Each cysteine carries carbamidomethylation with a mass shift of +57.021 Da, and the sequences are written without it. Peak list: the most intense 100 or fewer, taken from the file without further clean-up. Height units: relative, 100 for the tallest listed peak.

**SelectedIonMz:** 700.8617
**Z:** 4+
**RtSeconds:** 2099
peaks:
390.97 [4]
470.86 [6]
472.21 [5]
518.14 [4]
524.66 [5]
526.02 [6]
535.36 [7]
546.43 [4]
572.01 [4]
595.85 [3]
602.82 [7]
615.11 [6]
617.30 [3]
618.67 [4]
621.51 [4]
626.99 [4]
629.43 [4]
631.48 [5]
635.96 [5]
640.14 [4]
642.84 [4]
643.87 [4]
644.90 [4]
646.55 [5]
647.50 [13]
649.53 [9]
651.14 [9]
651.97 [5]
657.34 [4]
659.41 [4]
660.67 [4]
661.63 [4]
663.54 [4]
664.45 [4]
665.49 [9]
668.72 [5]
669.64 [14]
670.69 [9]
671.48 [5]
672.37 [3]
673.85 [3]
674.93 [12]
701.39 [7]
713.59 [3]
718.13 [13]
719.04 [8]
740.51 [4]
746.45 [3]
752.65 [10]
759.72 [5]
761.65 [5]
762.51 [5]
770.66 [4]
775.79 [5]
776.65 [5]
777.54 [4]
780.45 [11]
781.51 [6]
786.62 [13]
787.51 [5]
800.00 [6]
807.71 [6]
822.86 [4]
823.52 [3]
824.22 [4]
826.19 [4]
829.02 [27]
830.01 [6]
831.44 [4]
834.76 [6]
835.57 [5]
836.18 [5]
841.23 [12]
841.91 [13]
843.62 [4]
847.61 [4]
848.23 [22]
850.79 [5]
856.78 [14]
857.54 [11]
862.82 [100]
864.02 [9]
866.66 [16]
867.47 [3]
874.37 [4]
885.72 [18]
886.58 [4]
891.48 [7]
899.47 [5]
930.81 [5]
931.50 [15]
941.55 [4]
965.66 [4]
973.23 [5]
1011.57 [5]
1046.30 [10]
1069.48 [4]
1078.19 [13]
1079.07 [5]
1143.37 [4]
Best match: SKTSNKPLM[+15.9949]IIHHLDECPHSQALK
ID confidence: 99%
Monoisotopic mass: 2799.4160 Da
Precursor mass error: +0.6 ppm
Bonds covered: 10 of 23
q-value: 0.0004
Protein match: Anterior gradient protein 2 homolog (AGR2, O95994)
Position in protein: 65-88
Protein's organism: Homo sapiens
Precursor neutral mass: 2799.418 Da
Peak annotations: 546.43: y5, 649.53: y11(2+), 665.49: y6-H2O, 718.13: y12(2+), 752.65: b13(2+) or b19(3+), 780.45: y7, 781.51: y7 iso1, 786.62: y13(2+), 829.02: y21(3+), 862.82: y22(3+), 866.66: b15(2+), 885.72: b23(3+), 1069.48: y9, 1078.19: y18(2+)

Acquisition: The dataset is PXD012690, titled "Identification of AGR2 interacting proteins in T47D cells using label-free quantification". The biological material was derived from Homo sapiens. Recorded for this sample: strain: T47D; material: cell lysate pull-down eluate; medium: DMEM high glucose with 10% fetal bovine serum. Peptides were generated by digestion with trypsin. The fragmentation method was CID, and the measurements were made on LTQ Orbitrap Velos. Fragments were measured at unit resolution, so match them within 0.5 m/z.